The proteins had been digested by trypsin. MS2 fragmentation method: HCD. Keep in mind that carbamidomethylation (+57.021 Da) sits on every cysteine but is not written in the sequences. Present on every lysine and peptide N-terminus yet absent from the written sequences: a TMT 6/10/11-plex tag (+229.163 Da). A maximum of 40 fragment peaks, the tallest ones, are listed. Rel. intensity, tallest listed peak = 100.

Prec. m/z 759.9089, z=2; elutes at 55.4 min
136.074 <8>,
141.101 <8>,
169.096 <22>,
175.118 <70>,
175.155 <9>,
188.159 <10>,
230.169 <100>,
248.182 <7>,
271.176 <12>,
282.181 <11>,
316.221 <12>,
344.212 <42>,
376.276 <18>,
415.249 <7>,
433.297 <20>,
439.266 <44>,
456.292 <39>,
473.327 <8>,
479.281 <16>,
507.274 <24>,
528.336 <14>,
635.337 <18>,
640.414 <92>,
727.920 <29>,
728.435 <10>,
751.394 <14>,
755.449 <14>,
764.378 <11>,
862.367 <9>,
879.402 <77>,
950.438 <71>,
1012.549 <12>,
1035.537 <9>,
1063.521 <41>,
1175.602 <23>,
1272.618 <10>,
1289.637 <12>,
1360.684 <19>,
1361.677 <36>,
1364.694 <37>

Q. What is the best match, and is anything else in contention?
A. NYQEDAIPALR
How sure: confident

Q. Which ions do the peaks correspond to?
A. 175.118 y1; 456.292 y4; 640.414 y6; 755.449 y7; 1012.549 y9; 1175.602 y10; 344.212 b1; 507.274 b2; 635.337 b3; 764.378 b4; 879.402 b5; 950.438 b6; 1063.521 b7; 271.176 y2-NH3; 439.266 y4-NH3; 862.367 b5-NH3; 316.221 a1; 479.281 a2; 751.394 prec-NH3²⁺; 141.101 internal PA-CO; 169.096 internal PA; 282.181 internal AIP; 136.074 Y immonium; 230.169 cleaved tag

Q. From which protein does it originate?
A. Phosphatidylinositol N-acetylglucosaminyltransferase subunit P (Pigp, Q9JHG1, Mus musculus), residues 102 to 112.

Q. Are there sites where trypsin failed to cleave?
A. The peptide contains none.

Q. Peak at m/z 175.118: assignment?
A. Peak at m/z 175.118, assigned y1: the last residue (R), charge 1+.